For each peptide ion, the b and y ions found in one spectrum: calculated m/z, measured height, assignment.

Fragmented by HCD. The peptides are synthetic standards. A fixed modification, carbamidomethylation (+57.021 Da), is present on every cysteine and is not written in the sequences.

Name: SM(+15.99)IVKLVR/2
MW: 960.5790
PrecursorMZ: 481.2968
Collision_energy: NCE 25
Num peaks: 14
175.119 22 y1
235.075 68 b2
274.187 9 y2
348.159 42 b3
364.263 28 y6++
387.271 26 y3
437.781 18 y7++
447.227 15 b4
515.366 64 y4
575.322 1 b5
614.435 89 y5
688.406 7 b6
727.519 100 y6
787.475 10 b7

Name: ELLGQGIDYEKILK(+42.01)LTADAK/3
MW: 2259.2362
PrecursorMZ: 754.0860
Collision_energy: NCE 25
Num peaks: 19
147.113 4 y1
218.150 12 y2
243.134 29 b2
356.218 4 b3
413.239 2 b4
451.271 3 y8++
505.262 7 y5
618.346 8 y6
636.382 3 y11++
717.914 4 y12++
775.427 33 y13++
788.451 14 y7
831.969 18 y14++
860.480 96 y15++
901.535 8 y8
924.509 16 y16++
953.020 100 y17++
1009.562 60 y18++
1014.619 3 y9

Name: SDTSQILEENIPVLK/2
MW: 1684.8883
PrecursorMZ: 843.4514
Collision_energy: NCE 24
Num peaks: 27
147.113 12 y1
203.066 4 b2
260.197 14 y2
304.114 11 b3
359.265 2 y3
391.146 6 b4
456.318 100 y4
519.205 25 b5
569.402 6 y5
632.289 31 b6
648.382 4 y11++
683.445 8 y6
691.898 1 y12++
742.422 8 y13++
745.373 14 b7
812.488 23 y7
874.415 6 b8
941.530 49 y8
1003.458 3 b9
1054.614 92 y9
1117.501 6 b10
1167.698 45 y10
1230.585 21 b11
1295.757 9 y11
1382.789 3 y12
1426.706 2 b13
1539.790 3 b14

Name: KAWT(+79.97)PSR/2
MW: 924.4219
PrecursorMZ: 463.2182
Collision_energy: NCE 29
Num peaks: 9
175.119 15 y1
200.139 16 b2
262.151 4 y2
359.204 100 y3
363.652 4 y5++
386.219 8 b3
540.218 7 y4
726.297 22 y5
797.334 31 y6